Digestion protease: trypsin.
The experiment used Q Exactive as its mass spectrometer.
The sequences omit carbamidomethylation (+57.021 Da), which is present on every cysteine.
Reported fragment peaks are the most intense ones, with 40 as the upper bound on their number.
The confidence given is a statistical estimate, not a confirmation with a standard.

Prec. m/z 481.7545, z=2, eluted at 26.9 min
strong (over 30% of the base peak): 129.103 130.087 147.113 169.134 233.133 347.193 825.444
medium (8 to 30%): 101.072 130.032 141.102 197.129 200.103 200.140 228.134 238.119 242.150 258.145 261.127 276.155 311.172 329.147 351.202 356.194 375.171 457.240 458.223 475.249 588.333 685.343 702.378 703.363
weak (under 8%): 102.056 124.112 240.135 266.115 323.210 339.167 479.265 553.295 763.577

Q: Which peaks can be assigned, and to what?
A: y1 +K 147.113, y2 +E 276.155, y3 +A 347.193, y4 +Q 475.249, y5 +L 588.333, y6 +N 702.378, b2 +M(+15.99)L 261.127, b3 +N 375.171, y1-H2O 129.103, y1-NH3 130.087, y2-H2O 258.145, y4-H2O 457.240, y4-NH3 458.223, b2-CH4SO 197.129, b3-CH4SO 311.172, a2 233.133, QA internal 200.103, LN-CO internal 200.140, LN internal 228.134, LQ internal 242.150, QAE internal 329.147, NLQ internal 356.194, imm(Q) 101.072, imm(E) 102.056

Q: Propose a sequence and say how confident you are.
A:
1. M(+15.99)LNLQAEK: 0.99

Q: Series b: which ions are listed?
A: b2 and b3.

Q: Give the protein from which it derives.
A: Lipoprotein (HMPREF9195_00857, A0AA87NMN1, Treponema medium), residues 68 to 75.